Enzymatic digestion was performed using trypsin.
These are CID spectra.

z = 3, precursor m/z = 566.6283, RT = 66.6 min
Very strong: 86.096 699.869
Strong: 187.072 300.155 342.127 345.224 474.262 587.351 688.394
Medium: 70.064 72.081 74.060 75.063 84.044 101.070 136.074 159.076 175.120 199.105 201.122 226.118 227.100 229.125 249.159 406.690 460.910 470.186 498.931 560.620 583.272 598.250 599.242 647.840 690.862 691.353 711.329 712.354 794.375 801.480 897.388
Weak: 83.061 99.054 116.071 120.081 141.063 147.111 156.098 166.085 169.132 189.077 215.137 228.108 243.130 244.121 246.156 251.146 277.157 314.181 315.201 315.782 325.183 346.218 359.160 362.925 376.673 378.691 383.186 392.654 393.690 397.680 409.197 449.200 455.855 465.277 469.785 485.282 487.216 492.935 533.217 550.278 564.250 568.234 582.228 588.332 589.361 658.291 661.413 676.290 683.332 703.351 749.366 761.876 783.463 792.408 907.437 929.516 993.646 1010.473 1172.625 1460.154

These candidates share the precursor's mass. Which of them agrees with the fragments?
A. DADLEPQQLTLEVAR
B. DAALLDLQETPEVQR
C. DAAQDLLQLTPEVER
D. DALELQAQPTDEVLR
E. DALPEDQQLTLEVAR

The answer is E. Ion types: b and y; matched: 11 for A, 2 for B, 2 for C, 4 for D and 14 for E.

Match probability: 99%
Peaks accounted for: P immonium (70.064), V immonium (72.081), T immonium (74.060), E-H2O immonium (84.044), L/I immonium (86.096), Q immonium (101.070), a2 (159.076), y1 (175.120), b2 (187.072), internal PE-CO (199.105), internal LT (215.137), internal PE (227.100), y2-NH3 (229.125), y2 (246.156), b3 (300.155), internal PED (342.127), y3 (345.224), y8++ (465.277), internal PEDQ (470.186), y4 (474.262), p-H2O+++ (560.620), y5 (587.351), internal PEDQQ (598.250), y6 (688.394), y12-H2O++ (690.862), y12-NH3++ (691.353), y12++ (699.869), internal PEDQQL (711.329), y7-H2O (783.463), y7 (801.480), b8 (897.388), b9 (1010.473), y10 (1172.625)